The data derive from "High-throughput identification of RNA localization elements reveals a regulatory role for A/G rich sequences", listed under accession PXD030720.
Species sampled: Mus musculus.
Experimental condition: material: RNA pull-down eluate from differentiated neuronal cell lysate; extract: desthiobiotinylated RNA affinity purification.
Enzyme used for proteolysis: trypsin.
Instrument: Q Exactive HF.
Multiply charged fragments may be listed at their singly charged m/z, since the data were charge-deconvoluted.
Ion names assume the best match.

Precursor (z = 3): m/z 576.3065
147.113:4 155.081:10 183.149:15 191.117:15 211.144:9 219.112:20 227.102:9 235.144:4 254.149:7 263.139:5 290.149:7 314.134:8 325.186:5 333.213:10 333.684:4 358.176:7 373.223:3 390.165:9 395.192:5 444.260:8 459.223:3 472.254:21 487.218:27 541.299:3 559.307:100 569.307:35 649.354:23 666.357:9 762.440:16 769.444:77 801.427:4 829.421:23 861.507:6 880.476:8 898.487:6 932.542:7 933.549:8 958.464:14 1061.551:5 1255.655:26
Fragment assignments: 147.113 (y1+), 333.213 (y3+), 559.307 (y5+), 769.444 (y7+), 898.487 (y8+), 1061.551 (y9+), 1255.655 (y11+), 155.081 (b2+), 254.149 (b3+), 472.254 (b5+), 569.307 (b6+), 666.357 (b7+), 829.421 (b8+), 958.464 (b9+), 541.299 (y5-H2O+), 880.476 (y8-H2O+), 444.260 (a5+), 801.427 (a8+), 183.149 (internal PL-CO), 191.117 (internal FA-CO), 211.144 (internal PL), 219.112 (internal FA), 227.102 (internal EP), 314.134 (internal PES), 358.176 (internal PPY), 390.165 (internal PYE), 487.218 (internal PPYE)
Suggested sequence: GPVFAPPYEPLPESVK 0.98
Modifications: none; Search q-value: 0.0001; From protein: DNA topoisomerase 1 (Top1, Q04750); Organism: Mus musculus; Residues whose order the peaks leave open: G1-P2, F4-A5, P10-L11, P12-E13, S14-V15